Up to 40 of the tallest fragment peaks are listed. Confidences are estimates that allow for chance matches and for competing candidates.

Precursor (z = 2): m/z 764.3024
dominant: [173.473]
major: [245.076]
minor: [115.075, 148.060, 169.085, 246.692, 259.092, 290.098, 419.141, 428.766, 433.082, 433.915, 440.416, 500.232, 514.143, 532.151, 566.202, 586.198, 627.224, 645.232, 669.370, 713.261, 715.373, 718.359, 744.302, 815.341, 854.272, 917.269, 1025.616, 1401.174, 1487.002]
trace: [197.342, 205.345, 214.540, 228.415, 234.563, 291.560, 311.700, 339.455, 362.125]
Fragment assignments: 148.060 -> y1 +E | 713.261 -> y6 | 245.076 -> b2 +DE | 532.151 -> b5 +DGD | 645.232 -> b6 +L | 744.302 -> b7 +V | 815.341 -> b8 +A | 259.092 -> y2-H2O | 514.143 -> b5-H2O | 627.224 -> b6-H2O | 290.098 -> internal-SSD | 419.141 -> internal-SSDE
Match: DEDGDLVAFSSDEE - high, 99%
Modifications: none
Elemental formula: C62H90N14O31
Monoisotopic mass: 1526.5896 Da
Bonds covered: 6 of 13
Species: Homo sapiens
Precursor neutral mass: 1526.590 Da
Residues whose order the peaks leave open: D1-E2, D3-D5, F9-E13

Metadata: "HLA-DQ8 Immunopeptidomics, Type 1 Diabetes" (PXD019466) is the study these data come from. The sample analysed here came from Homo sapiens. No protease digestion was performed before the peptides were measured. Instrument | Orbitrap Fusion.